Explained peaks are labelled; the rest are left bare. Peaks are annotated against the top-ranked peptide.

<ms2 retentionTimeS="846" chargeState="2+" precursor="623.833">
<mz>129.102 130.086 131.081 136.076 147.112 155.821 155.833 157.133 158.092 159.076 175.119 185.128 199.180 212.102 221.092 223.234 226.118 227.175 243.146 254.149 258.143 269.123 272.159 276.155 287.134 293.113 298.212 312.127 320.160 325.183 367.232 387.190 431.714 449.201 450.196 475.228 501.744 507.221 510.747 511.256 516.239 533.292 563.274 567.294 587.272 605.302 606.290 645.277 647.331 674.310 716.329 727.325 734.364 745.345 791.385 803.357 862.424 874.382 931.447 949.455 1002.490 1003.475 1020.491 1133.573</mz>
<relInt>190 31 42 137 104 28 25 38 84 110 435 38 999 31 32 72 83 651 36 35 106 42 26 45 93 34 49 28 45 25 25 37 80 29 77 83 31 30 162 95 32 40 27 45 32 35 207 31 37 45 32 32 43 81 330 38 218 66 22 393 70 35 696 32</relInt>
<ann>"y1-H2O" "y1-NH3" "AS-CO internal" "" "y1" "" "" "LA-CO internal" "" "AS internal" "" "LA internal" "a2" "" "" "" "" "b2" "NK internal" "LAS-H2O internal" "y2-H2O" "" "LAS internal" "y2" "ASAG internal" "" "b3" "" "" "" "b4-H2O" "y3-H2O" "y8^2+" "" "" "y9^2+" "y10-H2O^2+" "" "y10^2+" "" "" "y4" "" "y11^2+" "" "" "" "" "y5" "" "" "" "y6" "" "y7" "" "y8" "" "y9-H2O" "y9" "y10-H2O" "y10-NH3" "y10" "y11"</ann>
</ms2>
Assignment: LLASAGSNKEEK
Certainty: secure, 99%
Mods: none
Calculated monoisotopic mass: 1245.6565 Da
Matched intensity: 71%
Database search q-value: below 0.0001
Neutral mass: 1245.651 Da

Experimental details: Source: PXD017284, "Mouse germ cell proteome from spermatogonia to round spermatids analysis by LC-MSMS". The sample analysed here came from Mus musculus. Sample details: material: male germ cells; time: round spermatids; fraction: fraction 1. Cleaved with trypsin. Which instrument and fragmentation? Q Exactive HF and HCD.